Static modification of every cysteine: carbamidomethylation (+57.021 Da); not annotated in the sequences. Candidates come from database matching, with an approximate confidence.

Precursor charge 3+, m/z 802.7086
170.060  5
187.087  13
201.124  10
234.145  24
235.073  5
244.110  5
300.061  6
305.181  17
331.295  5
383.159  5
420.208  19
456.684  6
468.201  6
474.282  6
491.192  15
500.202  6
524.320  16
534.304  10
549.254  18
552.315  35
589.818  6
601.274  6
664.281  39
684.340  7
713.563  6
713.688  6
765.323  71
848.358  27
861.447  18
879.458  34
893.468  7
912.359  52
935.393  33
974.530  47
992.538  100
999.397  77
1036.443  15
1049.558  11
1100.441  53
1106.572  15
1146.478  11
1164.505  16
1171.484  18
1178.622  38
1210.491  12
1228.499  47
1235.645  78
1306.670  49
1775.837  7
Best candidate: VTITHPETLWGATSM[+15.9949]TDEDASK (0.99)
Mods: oxidation on M15
Chemical formula: C102H160N26O39S
Calculated monoisotopic mass: 2405.1057 Da
Precursor error: -0.7 ppm
Annotated peaks: {"b2+": 201.124, "y2+": 234.145, "internal SM[+15.9949]": 235.073, "internal WG": 244.110, "y3+": 305.181, "y4+": 420.208, "y8++": 456.684, "y9-CH4SO++": 468.201, "y9-H2O++": 491.192, "y9++": 500.202, "a5+": 524.320, "b5-H2O+": 534.304, "y5+": 549.254, "b5+": 552.315, "b10++": 589.818, "y6+": 664.281, "internal PETLWG": 684.340, "y7+": 765.323, "b8-H2O+": 861.447, "b8+": 879.458, "y8+": 912.359, "y9-CH4SO+": 935.393, "b9-H2O+": 974.530, "b9+": 992.538, "y9+": 999.397, "y10-CH4SO+": 1036.443, "y10+": 1100.441, "y12-CH4SO+": 1164.505, "y11+": 1171.484, "b10+": 1178.622, "y12-H2O+": 1210.491, "y12+": 1228.499, "b11+": 1235.645, "b12+": 1306.670}

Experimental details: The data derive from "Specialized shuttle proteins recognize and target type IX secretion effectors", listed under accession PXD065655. Sample species: Flavobacterium johnsoniae. Conditions of this sample: strain: CJ1827 (streptomycin-resistant derivative of ATCC 17061); material: cell lysate; medium: Casitone Yeast Extract (CYE); extract: anti-GFP co-immunoprecipitation after DSSO cross-linking. Proteins were subjected to digestion with trypsin. The instrument was Q Exactive Plus. Fragment m/z values are singly charged equivalents where a charge could be assigned, and as recorded otherwise.